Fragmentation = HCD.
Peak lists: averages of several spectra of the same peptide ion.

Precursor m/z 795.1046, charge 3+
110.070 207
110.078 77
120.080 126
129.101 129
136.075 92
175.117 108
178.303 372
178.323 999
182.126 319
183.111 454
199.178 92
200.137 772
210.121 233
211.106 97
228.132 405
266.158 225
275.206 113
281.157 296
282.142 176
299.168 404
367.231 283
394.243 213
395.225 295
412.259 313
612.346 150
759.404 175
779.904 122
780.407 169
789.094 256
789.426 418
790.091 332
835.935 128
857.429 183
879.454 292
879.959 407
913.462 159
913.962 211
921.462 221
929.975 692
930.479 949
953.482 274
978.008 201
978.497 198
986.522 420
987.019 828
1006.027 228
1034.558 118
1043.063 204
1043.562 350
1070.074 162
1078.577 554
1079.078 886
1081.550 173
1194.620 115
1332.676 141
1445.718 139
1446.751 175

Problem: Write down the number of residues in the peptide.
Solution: Its length is 21 residues.

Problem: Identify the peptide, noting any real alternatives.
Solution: QVALLTAQINHLQGHFAEHKK
How sure: high

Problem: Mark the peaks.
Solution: 110.070 is imm. H, 120.080 is imm. F, 129.101 is y1-H2O, 200.137 is a2, 210.121 is b2-H2O, 211.106 is b2-NH3, 228.132 is b2, 266.158 is internal-HK, 275.206 is y2, 281.157 is b3-H2O, 282.142 is b3-NH3, 299.168 is b3, 394.243 is b4-H2O, 395.225 is b4-NH3, 412.259 is b4, 612.346 is y5, 759.404 is y6, 779.904 is y13^2, 780.407 is y13^2 M+1, 789.094 is p-H2O^3, 789.426 is p-NH3^3, 879.454 is y15^2, 879.959 is y15^2 M+1, 913.462 is b17-NH3^2, 913.962 is b17-NH3^2 M+1, 921.462 is y16-NH3^2, 929.975 is y16^2, 930.479 is y16^2 M+1, 953.482 is y8, 978.008 is b18-NH3^2, 978.497 is b18-NH3^2 M+1, 986.522 is b18^2, 987.019 is b18^2 M+1, 1043.063 is y18^2, 1043.562 is y18^2 M+1, 1070.074 is y19-NH3^2, 1078.577 is y19^2, 1079.078 is y19^2 M+1, 1081.550 is y9, 1194.620 is y10, 1445.718 is y12

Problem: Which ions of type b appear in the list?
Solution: b2, b3, b4 and b18.